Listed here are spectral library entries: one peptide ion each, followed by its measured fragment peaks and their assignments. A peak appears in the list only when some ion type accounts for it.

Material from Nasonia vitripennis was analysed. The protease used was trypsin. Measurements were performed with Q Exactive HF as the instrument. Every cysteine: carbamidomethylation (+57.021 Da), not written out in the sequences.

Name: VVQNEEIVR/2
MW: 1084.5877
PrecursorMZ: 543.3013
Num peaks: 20
84.045 18 E-H2O immonium
86.097 23 L/I immonium
101.071 33 Q immonium
102.055 9 E immonium
171.149 100 a2
175.118 26 y1
199.144 32 b2
228.133 11 int(VQ)
274.188 14 y2
327.202 9 b3
387.270 15 y3
435.226 36 y7-H2O²⁺
444.229 7 y7²⁺
516.310 17 y4
645.353 17 y5
759.399 51 y6
869.448 8 y7-H2O
870.434 25 y7-NH3
887.457 62 y7
986.515 6 y8
Match probability: 0.99

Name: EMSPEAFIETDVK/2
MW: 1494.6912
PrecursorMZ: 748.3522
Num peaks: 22
120.081 87 F immonium
129.102 100 y1-H2O
130.086 27 y1-NH3
147.112 46 y1
167.081 25 int(SP-H2O)
185.092 50 int(SP)
199.107 25 int(PE-CO)
227.102 50 int(PE)
233.095 51 a2
246.180 40 y2
261.089 31 b2
298.140 36 int(PEA)
330.108 22 b3-H2O
462.258 22 y4
574.794 58 y10²⁺
591.299 33 y5
704.379 41 y6
851.448 52 y7
922.487 59 y8
1051.530 29 y9
1148.585 64 y10
1235.612 33 y11
Match probability: 0.99

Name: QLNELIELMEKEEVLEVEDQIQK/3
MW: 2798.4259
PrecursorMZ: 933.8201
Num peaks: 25
214.154 46 a2
242.149 33 b2
244.092 31 int(NE)
258.143 25 y2-NH3
275.170 19 y2
339.164 24 b3-NH3
357.174 22 int(LNE)
468.205 47 b4-NH3
516.313 19 y4
581.291 36 b5-NH3
631.339 28 y5
694.381 20 b6-NH3
760.378 56 y6
822.437 17 b7-H2O
823.420 21 b7-NH3
859.447 70 y7
936.510 17 b8-NH3
988.490 78 y8
1045.022 16 y17²⁺
1101.570 100 y9
1195.606 17 b10-H2O
1200.643 31 y10
1279.647 23 y21²⁺
1329.683 24 y11
1458.725 26 y12
Match probability: 0.99

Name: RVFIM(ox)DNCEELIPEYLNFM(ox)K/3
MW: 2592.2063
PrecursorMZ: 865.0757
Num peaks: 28
227.102 14 int(PE)
390.164 7 int(PEY)
403.244 7 b3
497.256 8 y8-CH4SO²⁺
516.329 14 b4
526.737 8 b8²⁺
529.254 28 y8²⁺
555.250 11 y4
591.253 7 b9²⁺
655.776 21 b10²⁺
663.366 10 b5
764.357 9 int(PEYLNF)
767.404 7 y6-CH4SO
778.387 6 b6
831.404 17 y6
892.439 13 b7
960.451 7 y7
993.503 56 y8-CH4SO
1040.479 7 y8-NH3
1052.459 10 b8
1057.500 100 y8
1170.582 8 y9
1181.500 10 b9
1246.553 6 b10-CH4SO
1310.547 43 b10
1423.633 32 b11
1508.713 6 a12
1536.725 16 b12
Match probability: 0.99

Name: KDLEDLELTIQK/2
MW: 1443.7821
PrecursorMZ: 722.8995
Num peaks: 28
101.071 11 Q immonium
129.102 100 y1-H2O
130.086 22 y1-NH3
147.113 33 y1
226.118 19 b2-H2O
227.102 11 b2-NH3
244.129 22 b2
257.161 29 y2-H2O
258.144 49 y2-NH3
275.171 33 y2
357.213 13 b3
388.255 18 y3
489.303 19 y4
601.283 14 b5
602.386 18 y5
713.894 11 p-H2O²⁺
714.382 37 p-NH3²⁺
731.428 12 y6
843.406 19 b7
956.493 17 b8
959.543 23 y8
1039.532 21 b9-H2O
1057.541 26 b9
1088.585 19 y9
1152.616 13 b10-H2O
1170.627 14 b10
1201.671 20 y10
1316.696 28 y11
Match probability: 0.99